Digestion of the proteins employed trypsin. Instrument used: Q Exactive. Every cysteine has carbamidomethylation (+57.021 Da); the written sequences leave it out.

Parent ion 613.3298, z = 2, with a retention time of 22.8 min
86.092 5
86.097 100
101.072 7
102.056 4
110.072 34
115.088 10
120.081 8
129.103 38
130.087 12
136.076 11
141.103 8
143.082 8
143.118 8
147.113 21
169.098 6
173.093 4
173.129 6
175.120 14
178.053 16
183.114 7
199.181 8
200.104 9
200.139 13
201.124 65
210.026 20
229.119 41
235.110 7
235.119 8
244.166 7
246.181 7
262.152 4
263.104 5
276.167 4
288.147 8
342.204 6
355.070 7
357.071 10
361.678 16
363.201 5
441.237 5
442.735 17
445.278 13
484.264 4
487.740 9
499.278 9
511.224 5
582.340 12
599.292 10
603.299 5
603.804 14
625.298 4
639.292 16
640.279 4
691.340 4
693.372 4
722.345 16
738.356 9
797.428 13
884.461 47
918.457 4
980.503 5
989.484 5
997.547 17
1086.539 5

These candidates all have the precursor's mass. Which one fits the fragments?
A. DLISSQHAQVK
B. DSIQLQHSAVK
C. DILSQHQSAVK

A, peptide DLISSQHAQVK.

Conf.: 99%
Annotated peaks:
- 147.113: y1+ +K
- 246.181: y2+ +V
- 445.278: y4+ +AQ
- 582.340: y5+ +H
- 797.428: y7+ +SQ
- 884.461: y8+ +S
- 442.735: y8++
- 997.547: y9+ +I
- 499.278: y9++
- 229.119: b2+ +DL
- 342.204: b3+ +I
- 129.103: y1-H2O+
- 130.087: y1-NH3+
- 693.372: y6-NH3+
- 201.124: a2+
- 200.104: internal AQ
- 86.097: imm(L/I)
- 101.072: imm(Q)
- 110.072: imm(H)